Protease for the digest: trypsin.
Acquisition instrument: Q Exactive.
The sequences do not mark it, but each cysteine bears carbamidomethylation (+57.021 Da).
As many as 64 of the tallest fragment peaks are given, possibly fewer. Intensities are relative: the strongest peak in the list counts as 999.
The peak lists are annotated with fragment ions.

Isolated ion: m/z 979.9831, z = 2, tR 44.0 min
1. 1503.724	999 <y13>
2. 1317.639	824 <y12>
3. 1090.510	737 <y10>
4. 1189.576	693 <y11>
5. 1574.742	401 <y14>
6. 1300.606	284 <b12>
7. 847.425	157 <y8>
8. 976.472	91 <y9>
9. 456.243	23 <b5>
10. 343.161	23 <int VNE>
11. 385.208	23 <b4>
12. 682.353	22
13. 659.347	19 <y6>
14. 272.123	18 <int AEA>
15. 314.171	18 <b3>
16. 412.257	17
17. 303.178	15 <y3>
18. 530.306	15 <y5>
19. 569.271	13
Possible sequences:
1. IAEAAWQVNESTENIGAR: 99%
Modifications: none; Chemical formula: C83H131N25O30; Calculated mass: 1957.9494 Da; Mass error: +1.2 ppm; Matched intensity: 99%; Neutral mass: 1957.952 Da; Residues the ladder does not order: I1-E3, S11-T12, N14-I15, G16-R18